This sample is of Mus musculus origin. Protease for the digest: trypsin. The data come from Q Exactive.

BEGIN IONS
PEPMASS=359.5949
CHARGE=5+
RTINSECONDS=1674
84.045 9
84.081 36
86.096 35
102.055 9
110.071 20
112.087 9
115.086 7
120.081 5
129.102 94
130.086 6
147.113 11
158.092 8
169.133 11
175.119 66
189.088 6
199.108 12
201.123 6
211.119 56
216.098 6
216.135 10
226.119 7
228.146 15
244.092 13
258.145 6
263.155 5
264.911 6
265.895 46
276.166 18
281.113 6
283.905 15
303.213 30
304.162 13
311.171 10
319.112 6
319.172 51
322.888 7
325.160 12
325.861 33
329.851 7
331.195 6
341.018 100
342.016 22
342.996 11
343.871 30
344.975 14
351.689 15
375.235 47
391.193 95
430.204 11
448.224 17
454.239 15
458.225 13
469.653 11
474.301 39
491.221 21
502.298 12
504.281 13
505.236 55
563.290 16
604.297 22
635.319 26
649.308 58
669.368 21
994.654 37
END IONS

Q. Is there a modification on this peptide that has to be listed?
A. No, none.

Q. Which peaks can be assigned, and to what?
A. y(1) +R at 175.12, y(2) +E at 304.16, y(3) +S at 391.19, y(4) +L at 504.28, y(5) +M at 635.32, y(9)²⁺ at 563.29, b(2) +AR at 228.15, b(4) +PE at 454.24, b(6) +SK at 669.37, y(1)-NH3 at 158.09, b(2)-NH3 at 211.12, imm(E-H2O) at 84.05, imm(K-NH3) at 84.08, imm(L/I) at 86.10, imm(E) at 102.06, imm(H) at 110.07, imm(R-NH3) at 112.09

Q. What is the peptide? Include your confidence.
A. ARPESKPHKQMLSER (0.99)

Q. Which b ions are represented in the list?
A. b2, b4 and b6.

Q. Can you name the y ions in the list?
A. y1, y2, y3, y4, y5 and y9.